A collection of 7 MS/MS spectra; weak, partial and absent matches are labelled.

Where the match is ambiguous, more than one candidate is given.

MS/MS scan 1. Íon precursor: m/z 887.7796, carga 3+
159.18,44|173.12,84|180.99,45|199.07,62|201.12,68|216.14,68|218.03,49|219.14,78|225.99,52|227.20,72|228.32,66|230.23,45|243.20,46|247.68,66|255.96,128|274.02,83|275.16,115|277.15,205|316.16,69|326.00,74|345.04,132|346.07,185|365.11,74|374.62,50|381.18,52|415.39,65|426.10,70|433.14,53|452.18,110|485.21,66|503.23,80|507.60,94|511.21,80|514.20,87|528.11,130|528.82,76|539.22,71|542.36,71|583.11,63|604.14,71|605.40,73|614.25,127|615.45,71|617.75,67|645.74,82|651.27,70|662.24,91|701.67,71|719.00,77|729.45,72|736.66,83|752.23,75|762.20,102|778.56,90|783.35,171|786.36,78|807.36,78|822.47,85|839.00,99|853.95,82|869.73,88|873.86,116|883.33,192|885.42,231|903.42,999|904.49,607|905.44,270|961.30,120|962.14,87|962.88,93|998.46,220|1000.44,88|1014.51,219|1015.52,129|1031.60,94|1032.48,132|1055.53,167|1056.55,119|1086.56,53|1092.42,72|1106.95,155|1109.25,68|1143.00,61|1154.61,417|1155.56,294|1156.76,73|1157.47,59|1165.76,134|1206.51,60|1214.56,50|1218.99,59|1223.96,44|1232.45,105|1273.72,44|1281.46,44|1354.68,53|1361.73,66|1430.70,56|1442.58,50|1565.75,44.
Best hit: SKPE[Carbamidomethyl]TGEVIGVFESLQPSDTDLGAK - less likely, 30%; or SKPETGE[Carbamidomethyl]VIGVFESLQPSDTDLGAK - less likely, 30%; or SK[Carbamidomethyl]PETGEVIGVFESLQPSDTDLGAK - less likely, 10%; or none of these - less likely, 30%
The site of the modification is ambiguous.
Fragment matches, assuming the first:
  275.16 y3
  503.23 y5
  903.42 y9
  452.18 y9++
  216.14 b2
  786.36 b7
  885.42 b8
  998.46 b9
  1055.53 b10
  1154.61 b11
  651.27 b12++
  1430.70 b13
  201.12 y2-NH3
  485.21 y5-H2O
  1014.51 y10-NH3
  199.07 b2-NH3
  962.88 b18-H2O++
  1031.60 y20++ or y10
  904.49 y9 M+1
  1015.52 y10-NH3 M+1
  1056.55 b10 M+1
  1155.56 b11 M+1

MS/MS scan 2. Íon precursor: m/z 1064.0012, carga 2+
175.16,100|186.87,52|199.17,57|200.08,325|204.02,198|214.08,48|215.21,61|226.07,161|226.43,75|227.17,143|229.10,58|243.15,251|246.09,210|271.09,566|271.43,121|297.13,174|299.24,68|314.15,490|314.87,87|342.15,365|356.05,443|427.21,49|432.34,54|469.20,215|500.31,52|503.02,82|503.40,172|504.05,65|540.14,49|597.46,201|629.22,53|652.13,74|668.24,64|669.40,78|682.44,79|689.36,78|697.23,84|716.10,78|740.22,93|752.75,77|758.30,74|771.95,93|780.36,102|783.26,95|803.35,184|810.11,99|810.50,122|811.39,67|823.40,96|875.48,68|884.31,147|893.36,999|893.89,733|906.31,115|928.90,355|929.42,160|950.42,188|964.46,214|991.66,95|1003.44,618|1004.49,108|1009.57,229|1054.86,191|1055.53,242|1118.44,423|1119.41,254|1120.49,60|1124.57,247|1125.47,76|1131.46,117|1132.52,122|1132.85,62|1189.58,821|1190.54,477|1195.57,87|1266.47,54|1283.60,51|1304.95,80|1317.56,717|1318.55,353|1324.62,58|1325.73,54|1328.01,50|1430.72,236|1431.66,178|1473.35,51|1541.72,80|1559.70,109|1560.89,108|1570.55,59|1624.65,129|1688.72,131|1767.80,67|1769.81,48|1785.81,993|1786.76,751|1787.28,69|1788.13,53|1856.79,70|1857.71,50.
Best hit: GAAAAPEEIKADAENGEAGEAR - almost certain, 99%
Molecular formula: C86H139N27O36
Precursor error: +0.1 ppm
Cleavages seen: 17 of 21
Fragment matches:
  175.16 y1
  246.09 y2
  432.34 y4
  503.40 y5
  689.36 y7
  803.35 y8
  1003.44 y10
  1118.44 y11
  1189.58 y12
  1317.56 y13
  1430.72 y14
  1559.70 y15
  780.36 y15++
  1688.72 y16
  1785.81 y17
  893.36 y17++
  1856.79 y18
  928.90 y18++
  964.46 y19++
  200.08 b3
  271.09 b4
  342.15 b5
  697.23 b8
  810.50 b9
  1009.57 b11
  1124.57 b12
  1195.57 b13
  1324.62 b14
  1624.65 b17
  229.10 y2-NH3
  1541.72 y15-H2O
  1767.80 y17-H2O
  243.15 a4
  314.15 a5
  540.14 a7
  669.40 a8
  1054.86 precursor-H2O++
  811.39 b9 M+1
  1004.49 y10 M+1
  1119.41 y11 M+1
  1125.47 b12 M+1
  1190.54 y12 M+1
  1318.55 y13 M+1
  1325.73 b14 M+1
  1431.66 y14 M+1
  1560.89 y15 M+1
  1786.76 y17 M+1
  1857.71 y18 M+1

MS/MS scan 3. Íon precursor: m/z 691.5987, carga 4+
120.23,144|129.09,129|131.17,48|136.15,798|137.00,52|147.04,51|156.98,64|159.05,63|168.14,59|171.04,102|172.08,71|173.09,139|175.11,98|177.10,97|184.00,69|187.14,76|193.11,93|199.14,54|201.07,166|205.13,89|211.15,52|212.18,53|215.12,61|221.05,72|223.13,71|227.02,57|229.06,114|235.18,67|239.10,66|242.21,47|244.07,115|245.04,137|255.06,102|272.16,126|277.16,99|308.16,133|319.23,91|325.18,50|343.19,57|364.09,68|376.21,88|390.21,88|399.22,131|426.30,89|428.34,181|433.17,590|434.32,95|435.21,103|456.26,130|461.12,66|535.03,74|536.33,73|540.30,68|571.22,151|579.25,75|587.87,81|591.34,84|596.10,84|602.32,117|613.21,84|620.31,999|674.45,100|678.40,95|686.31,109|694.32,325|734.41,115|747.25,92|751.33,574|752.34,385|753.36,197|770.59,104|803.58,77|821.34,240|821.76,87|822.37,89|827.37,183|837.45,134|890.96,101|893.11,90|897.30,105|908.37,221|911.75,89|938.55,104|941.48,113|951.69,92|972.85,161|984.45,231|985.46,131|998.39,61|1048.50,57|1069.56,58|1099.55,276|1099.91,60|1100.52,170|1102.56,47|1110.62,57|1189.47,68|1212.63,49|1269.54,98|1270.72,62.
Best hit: SGYEAYLVTHNLLISH[Carbamidomethyl]AEAVEAYR - highly likely, 85%; or none of these - less likely, 15%
Molecular formula: C124H187N33O39
Precursor error: -0.3 ppm
Cleavages seen: 12 of 23
Fragment matches:
  175.11 y1
  205.13 y3++
  319.23 y5++
  837.45 y7
  908.37 y8
  1102.56 y9
  1189.47 y10
  890.96 y15++
  941.48 y16++
  893.11 y23+++
  308.16 b3
  984.45 b9
  686.31 b18+++
  620.31 y5-NH3
  136.15 immonium Y
  985.46 b9 M+1

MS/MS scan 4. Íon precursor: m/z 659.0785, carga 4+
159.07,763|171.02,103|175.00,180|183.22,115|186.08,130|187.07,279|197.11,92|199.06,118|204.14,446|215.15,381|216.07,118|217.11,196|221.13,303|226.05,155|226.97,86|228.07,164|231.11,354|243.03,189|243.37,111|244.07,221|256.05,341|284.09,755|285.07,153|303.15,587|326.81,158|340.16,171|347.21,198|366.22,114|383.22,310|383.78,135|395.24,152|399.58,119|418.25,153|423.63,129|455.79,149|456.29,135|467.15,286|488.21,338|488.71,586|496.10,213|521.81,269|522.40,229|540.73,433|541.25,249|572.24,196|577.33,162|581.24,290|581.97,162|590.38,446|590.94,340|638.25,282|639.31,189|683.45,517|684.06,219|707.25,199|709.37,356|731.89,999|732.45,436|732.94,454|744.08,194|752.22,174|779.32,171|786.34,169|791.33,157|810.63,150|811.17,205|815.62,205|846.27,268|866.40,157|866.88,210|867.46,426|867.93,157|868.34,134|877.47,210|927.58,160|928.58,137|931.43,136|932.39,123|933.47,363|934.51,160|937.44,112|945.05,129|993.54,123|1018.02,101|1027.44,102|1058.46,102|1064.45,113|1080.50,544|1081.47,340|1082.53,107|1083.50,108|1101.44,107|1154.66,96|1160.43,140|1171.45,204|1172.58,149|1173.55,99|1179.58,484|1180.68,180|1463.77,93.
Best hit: VKHW[Oxidation]ITFNEPWVFSHAGYDVGK - more likely than not, 70%; or none of these - less likely, 30%
Fragment matches:
  204.14 y2
  303.15 y3
  418.25 y4
  581.24 y5
  638.25 y6
  709.37 y7
  846.27 y8
  933.47 y9
  1080.50 y10
  540.73 y10++
  1179.58 y11
  590.38 y11++
  683.45 y12++
  731.89 y13++
  488.21 y13+++
  228.07 b2
  183.22 b3++
  284.09 b4++
  521.81 b8++
  186.08 y2-H2O
  187.07 y2-NH3
  347.21 b3-H2O
  1018.02 b17-H2O++
  159.07 immonium W
  934.51 y9 M+1
  1081.47 y10 M+1
  1180.68 y11 M+1

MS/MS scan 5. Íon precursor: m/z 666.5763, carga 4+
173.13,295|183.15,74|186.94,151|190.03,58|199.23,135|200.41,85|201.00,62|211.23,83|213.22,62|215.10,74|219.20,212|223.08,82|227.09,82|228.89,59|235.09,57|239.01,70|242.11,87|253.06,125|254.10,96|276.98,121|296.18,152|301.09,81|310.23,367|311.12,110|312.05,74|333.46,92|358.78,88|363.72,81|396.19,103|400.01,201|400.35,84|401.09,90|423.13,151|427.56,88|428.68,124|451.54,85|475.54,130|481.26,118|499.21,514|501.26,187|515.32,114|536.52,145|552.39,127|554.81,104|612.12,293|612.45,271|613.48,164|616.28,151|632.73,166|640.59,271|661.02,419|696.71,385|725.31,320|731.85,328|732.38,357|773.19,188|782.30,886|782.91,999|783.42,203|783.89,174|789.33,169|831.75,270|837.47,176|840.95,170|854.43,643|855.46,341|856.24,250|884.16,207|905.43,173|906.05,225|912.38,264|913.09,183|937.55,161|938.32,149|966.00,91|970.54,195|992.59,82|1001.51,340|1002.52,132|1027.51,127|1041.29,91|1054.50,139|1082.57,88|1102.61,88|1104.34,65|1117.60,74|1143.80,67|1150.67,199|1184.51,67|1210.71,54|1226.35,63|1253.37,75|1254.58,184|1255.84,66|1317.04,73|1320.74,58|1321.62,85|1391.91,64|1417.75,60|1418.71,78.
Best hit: DHM[Oxidation]VLLEFVTAAGITHGMD[Carbamidomethyl]ELYK - less likely, 35%; or DHM[Oxidation]VLLEFVTAAGITH[Carbamidomethyl]GMDELYK - less likely, 15%; or DHM[Oxidation]VLLEFVTAAGITHGM[Carbamidomethyl]DELYK - less likely, 15%; or DHM[Oxidation]VLLEFVTAAGITHGMDE[Carbamidomethyl]LYK - less likely, 5%; or none of these - less likely, 30%
The site of the modification is ambiguous.
Fragment matches, assuming the first:
  310.23 y2
  423.13 y3
  552.39 y4
  912.38 y7
  1150.67 y9
  1320.74 y11
  661.02 y11++
  1391.91 y12
  696.71 y12++
  731.85 y13++
  782.30 y14++
  253.06 b2
  400.01 b3
  499.21 b4
  612.12 b5
  725.31 b6
  854.43 b7
  1001.51 b8
  501.26 b8++
  235.09 b2-H2O
  481.26 b4-H2O
  1082.57 b9-H2O
  905.43 y16++ or b17++
  1002.52 b8 M+1

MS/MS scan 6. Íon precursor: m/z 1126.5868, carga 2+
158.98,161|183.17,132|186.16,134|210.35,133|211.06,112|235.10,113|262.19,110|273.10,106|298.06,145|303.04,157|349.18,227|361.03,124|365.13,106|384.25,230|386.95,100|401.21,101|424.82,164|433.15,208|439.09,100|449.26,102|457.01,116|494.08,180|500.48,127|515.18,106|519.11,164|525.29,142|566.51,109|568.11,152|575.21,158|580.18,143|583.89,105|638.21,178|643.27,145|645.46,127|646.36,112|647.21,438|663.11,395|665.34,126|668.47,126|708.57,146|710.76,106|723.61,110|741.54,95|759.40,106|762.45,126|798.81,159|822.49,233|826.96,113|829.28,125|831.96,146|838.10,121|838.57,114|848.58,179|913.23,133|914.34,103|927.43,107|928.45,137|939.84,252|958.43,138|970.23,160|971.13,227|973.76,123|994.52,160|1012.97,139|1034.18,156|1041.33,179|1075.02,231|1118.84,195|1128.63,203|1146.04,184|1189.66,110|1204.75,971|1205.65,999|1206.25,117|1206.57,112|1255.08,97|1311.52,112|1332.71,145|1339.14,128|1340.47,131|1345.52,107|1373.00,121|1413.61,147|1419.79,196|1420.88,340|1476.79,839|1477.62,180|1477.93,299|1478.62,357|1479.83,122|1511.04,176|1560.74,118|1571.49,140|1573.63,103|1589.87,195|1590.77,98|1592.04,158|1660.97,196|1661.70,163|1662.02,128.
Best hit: NAQ[Deamidated]NYAIGSKPLTAALNVYSR - about even, 60%; or NAQN[Deamidated]YAIGSKPLTAALNVYSR - less likely, 35%
The site of the modification is ambiguous.
Fragment matches, assuming the first:
  262.19 y2
  638.21 y5
  822.49 y7
  994.52 y9
  1204.75 y11
  1332.71 y12
  1419.79 y13
  1476.79 y14
  1589.87 y15
  1660.97 y16
  1034.18 y19++
  186.16 b2
  663.11 b6
  298.06 b3-NH3
  575.21 b5-NH3
  759.40 b7-NH3
  1128.63 b11-NH3
  401.21 a4
  1477.62 y14 M+1
  1590.77 y15 M+1

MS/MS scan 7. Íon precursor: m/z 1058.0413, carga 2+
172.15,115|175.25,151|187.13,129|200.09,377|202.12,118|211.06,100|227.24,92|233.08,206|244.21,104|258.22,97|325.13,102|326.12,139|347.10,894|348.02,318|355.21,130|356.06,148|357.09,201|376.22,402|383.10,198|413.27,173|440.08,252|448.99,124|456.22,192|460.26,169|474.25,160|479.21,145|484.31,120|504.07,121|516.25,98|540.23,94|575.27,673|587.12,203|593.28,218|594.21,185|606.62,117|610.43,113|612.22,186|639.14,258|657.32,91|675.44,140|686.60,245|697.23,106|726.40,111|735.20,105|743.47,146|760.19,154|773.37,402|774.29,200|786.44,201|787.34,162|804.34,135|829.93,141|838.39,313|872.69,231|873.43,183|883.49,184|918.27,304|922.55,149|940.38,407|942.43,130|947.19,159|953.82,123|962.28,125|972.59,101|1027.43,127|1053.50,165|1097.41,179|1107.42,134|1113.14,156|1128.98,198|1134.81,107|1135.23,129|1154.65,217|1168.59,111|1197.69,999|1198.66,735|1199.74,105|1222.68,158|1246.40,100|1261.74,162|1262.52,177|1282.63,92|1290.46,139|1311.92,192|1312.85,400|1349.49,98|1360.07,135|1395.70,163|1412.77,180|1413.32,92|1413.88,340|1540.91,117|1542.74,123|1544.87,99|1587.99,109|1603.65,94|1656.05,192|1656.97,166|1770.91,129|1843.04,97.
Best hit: [Carbamidomethyl]-AAM[Oxidation]LDQTNPEVVSVLNNVK - more likely than not, 75%; or none of these - less likely, 25%
Fragment matches:
  474.25 y4
  587.12 y5
  686.60 y6
  773.37 y7
  872.69 y8
  1197.69 y11
  1311.92 y12
  1412.77 y13
  1540.91 y14
  1656.05 y15
  200.09 b2
  347.10 b3
  460.26 b4
  575.27 b5
  804.34 b7
  918.27 b8
  456.22 y4-H2O
  1395.70 y13-NH3
  786.44 b7-H2O
  172.15 a2
  675.44 a6
  774.29 y7 M+1
  1198.66 y11 M+1
  1656.97 y15 M+1

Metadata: In terms of species, the sample is from Arabidopsis thaliana. Proteolysis: trypsin. MS/MS acquired on Orbitrap Fusion. Fragments were measured at unit resolution, so match them within 0.5 m/z.